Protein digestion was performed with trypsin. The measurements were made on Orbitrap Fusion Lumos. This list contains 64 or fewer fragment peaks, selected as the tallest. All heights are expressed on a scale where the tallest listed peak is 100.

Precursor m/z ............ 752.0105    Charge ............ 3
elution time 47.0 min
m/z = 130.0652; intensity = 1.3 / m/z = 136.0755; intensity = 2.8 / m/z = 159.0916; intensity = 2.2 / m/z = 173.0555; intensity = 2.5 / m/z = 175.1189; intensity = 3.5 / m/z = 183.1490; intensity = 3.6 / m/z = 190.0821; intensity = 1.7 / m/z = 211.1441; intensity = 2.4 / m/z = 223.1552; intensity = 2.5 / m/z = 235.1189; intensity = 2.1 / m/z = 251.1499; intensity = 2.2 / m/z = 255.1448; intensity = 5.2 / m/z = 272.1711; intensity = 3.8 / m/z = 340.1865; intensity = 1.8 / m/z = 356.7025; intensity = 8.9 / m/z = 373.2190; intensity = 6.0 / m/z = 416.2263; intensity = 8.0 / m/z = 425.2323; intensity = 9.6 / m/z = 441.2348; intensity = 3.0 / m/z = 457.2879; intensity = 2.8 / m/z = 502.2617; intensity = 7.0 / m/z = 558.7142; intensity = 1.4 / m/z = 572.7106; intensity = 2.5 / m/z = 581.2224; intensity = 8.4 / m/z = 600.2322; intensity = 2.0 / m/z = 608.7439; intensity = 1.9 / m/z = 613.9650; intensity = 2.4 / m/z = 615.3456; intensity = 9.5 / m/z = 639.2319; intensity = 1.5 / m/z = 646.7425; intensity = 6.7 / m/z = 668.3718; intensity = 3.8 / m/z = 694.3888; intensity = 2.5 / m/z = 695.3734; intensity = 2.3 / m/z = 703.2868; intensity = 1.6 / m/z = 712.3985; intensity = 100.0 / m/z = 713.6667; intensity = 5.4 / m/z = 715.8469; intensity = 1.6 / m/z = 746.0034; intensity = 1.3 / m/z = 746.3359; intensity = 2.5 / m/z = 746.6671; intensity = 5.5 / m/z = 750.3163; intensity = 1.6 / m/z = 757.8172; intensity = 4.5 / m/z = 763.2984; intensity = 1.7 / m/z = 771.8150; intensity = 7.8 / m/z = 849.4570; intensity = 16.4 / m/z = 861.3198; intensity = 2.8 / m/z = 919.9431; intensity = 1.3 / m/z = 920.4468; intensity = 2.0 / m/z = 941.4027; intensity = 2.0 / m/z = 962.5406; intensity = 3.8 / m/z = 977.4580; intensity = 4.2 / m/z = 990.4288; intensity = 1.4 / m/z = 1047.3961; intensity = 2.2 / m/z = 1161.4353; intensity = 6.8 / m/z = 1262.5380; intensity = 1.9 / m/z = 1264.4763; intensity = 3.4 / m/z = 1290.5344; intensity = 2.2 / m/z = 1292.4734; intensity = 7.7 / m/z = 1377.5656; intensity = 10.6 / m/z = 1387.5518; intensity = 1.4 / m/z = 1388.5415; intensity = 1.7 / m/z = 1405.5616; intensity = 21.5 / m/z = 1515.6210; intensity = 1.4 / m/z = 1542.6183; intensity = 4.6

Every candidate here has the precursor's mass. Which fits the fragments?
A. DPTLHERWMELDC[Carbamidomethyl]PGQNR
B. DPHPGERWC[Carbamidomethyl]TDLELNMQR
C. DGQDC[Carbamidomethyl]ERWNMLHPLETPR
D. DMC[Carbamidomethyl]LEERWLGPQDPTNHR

Answer: C, DGQDC[Carbamidomethyl]ERWNMLHPLETPR. How many b and y ions match? 1 for A, 1 for B, 24 for C and 1 for D.

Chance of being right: 99%
Assignments:
- y(1) +R, 175.12
- y(2) +P, 272.17
- y(3) +T, 373.22
- y(4) +E, 502.26
- y(5) +L, 615.35
- y(6) +P, 712.40
- y(6)^2+, 356.70
- y(7) +H, 849.46
- y(7)^2+, 425.23
- y(8) +L, 962.54
- y(14)^2+, 919.94
- y(15)^2+ +D, 977.46
- y(17)^3+ +GQ, 713.67
- b(2) +DG, 173.06
- b(7), 861.32
- b(8) +W, 1047.40
- b(9) +N, 1161.44
- b(9)^2+, 581.22
- b(10) +M, 1292.47
- b(10)^2+, 646.74
- b(11) +L, 1405.56
- b(11)^2+, 703.29
- b(12) +H, 1542.62
- b(12)^2+, 771.82
- b(15)^2+ +PLE, 941.40
- y(2)-17, 255.14
- y(6)-18, 694.39
- y(6)-17, 695.37
- y(7)-18^2+, 416.23
- b(9)-17^2+, 572.71
- b(11)-18, 1387.55
- b(11)-17, 1388.54
- b(12)-17^2+, 763.30
- a(10), 1264.48
- a(11), 1377.57
- parent-18^3+, 746.00
- parent-17^3+, 746.34
- internal PL-28, 183.15
- internal PL, 211.14
- internal LH-28, 223.16
- internal HP, 235.12
- internal LH, 251.15
- internal PLE, 340.19
- internal PLET, 441.23
- Imm-W, 159.09
- parent-17^3+ isotope, 746.67
- y(14)^2+ isotope, 920.45